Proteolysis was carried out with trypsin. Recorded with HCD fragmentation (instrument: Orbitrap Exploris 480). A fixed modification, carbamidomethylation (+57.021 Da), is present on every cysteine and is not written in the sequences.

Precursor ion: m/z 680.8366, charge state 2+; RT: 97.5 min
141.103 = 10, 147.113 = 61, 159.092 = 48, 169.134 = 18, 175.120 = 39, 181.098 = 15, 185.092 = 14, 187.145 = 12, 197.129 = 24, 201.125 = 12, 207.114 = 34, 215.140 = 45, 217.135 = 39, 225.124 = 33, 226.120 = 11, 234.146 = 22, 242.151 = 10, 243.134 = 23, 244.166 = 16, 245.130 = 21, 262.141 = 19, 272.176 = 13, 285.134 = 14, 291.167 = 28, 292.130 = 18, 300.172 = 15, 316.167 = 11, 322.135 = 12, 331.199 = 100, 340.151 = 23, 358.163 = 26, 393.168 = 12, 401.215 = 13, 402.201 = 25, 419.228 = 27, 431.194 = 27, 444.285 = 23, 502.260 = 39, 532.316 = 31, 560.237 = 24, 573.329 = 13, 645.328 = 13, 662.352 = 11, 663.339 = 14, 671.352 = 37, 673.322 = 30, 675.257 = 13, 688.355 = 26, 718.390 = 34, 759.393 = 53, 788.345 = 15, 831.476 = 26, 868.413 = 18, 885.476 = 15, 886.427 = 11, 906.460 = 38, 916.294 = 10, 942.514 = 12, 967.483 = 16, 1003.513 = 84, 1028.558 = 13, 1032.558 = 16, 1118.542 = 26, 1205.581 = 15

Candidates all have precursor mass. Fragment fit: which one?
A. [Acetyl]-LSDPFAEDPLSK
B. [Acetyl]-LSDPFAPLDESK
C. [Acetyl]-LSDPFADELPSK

C - [Acetyl]-LSDPFADELPSK. Compare the matched b and y ions: 13 for A, 12 for B and 16 for C.

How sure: strong
Assigned peaks:
ion	m/z
y3	331.199
y9	1003.513
y1	147.113
y7	759.393
a2	215.140
internal-PF-CO	217.135
y9^2	502.260
y8	906.460
b2-H2O	225.124
b6	673.322
internal-DPFA	431.194
b3	358.163
y10	1118.542
y6	688.355
internal-PFADE	560.237
y4	444.285
b3-H2O	340.151
b2	243.134
y2	234.146
internal-PF	245.130
b7	788.345
y11	1205.581
internal-PS	185.092
y5	573.329
a6	645.328
internal-PFA	316.167